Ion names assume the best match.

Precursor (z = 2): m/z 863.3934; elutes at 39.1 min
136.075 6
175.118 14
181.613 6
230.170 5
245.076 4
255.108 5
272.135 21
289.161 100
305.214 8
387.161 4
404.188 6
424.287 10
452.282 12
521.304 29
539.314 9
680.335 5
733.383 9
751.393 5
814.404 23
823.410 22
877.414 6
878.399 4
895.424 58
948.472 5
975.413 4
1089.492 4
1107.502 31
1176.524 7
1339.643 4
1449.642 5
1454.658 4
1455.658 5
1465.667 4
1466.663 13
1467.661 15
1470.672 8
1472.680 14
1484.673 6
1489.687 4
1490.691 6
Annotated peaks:
y1 +R: 175.118
y2 +N: 289.161
y3 +D: 404.188
y5 +YI: 680.335
y7 +SQ: 895.424
y9 +PD: 1107.502
b1 +[TMTpro]-F: 452.282
y2-NH3: 272.135
y3-NH3: 387.161
y7-H2O: 877.414
y7-NH3: 878.399
y9-H2O: 1089.492
y10-H3PO4: 1176.524
b2-H3PO4: 521.304
b4-H3PO4: 733.383
b6-H3PO4: 948.472
b9-H3PO4: 1339.643
a1: 424.287
p-H3PO4 2+: 814.404
Y immonium: 136.075
whole tag: 305.214
Peptide call: [TMTpro]-FS[Phospho]PDSQYIDNR
Probability correct: 98%
Mods: a TMTpro tag on the N-terminus and phosphorylation on S2
Elemental formula: C66[13C]7H110N17[15N]2O27P
Calculated mass: 1724.7732 Da
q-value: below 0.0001
Order not shown by the fragments: P3-D4, S5-Q6, Y7-I8

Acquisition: The sample material stems from Homo sapiens. Experimental condition: strain: RPE1; material: cells; tmt mix: wild type and Cdh1 mutant, barasertib and untreated. Protease for the digest: trypsin. Measured on Orbitrap Eclipse (HCD).